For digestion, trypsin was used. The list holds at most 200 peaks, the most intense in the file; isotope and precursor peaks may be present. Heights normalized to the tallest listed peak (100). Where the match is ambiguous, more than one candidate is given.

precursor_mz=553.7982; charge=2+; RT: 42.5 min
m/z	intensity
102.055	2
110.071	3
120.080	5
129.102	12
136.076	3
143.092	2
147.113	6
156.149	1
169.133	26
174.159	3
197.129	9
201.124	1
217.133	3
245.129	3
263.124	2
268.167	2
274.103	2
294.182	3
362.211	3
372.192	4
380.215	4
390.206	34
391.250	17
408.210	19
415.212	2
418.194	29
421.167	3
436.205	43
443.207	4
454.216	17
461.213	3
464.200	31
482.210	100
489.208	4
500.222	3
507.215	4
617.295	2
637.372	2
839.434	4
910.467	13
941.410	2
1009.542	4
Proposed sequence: PVASDFVPFK
Probability: 0.95
Matched intensity: 20%; Backbone bonds with an ion: 7 of 9; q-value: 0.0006; Residues the ladder does not order: S4-D5, V7-P8
Fragment ions:
  169.133 a2
  910.467 y8
  129.102 y1-H2O
  197.129 b2
  147.113 y1
  120.080 immonium F
  1009.542 y9
  839.434 y7
  294.182 y2
  617.295 b6
  268.167 b3
  637.372 y5